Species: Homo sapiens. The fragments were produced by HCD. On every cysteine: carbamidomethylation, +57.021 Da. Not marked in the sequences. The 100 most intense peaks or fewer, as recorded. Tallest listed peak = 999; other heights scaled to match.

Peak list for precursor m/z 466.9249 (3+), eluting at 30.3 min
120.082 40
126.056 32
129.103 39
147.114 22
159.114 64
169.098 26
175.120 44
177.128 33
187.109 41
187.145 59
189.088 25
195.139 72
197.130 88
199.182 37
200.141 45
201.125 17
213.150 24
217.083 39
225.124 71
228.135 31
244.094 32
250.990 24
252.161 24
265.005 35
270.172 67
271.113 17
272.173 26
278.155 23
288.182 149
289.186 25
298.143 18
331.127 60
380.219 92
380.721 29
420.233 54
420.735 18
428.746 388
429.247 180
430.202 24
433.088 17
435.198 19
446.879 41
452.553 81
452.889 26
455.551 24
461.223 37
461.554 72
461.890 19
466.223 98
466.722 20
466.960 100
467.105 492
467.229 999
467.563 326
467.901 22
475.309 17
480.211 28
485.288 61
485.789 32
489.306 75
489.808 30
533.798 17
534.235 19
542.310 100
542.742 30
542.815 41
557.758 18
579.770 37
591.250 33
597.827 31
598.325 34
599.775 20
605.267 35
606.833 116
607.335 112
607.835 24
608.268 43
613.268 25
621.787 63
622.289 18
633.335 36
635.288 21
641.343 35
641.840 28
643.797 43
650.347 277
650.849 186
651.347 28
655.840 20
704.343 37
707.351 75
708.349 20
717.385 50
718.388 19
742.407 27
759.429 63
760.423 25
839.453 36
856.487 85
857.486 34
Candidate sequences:
1. VSENLPPYARPR 99%
Elemental formula: C62H99N19O18 | Share of listed intensity explained: 38% | Backbone bonds with an ion: 8 of 11 | Organism: Homo sapiens | Residues whose order the peaks leave open: P7-R10
What each peak is:
a2 159.114
b2-H2O 169.098
y1 175.120
b2 187.109
SE-CO internal 189.088
NL-CO internal 200.141
SE internal 217.083
NL internal 228.135
EN internal 244.094
y2 272.173
b3-H2O 298.143
SEN internal 331.127
y6(2+) 380.219
y6(2+) isotope 380.721
y7-NH3(2+) 420.233
y7-NH3(2+) isotope 420.735
y7(2+) 428.746
y7(2+) isotope 429.247
y8(2+) 485.288
y8(2+) isotope 485.789
y9-NH3(2+) 533.798
y9(2+) 542.310
y9(2+) isotope 542.815
y10-H2O(2+) 597.827
y10-NH3(2+) 598.325
y10(2+) 606.833
y10(2+) isotope 607.335
y10(2+) 2nd isotope 607.835
y11-H2O(2+) 641.343
y11-H2O(2+) isotope 641.840
y11(2+) 650.347
y11(2+) isotope 650.849
y11(2+) 2nd isotope 651.347
y6-NH3 742.407
y6 759.429
y7-NH3 839.453
y7 856.487
y7 isotope 857.486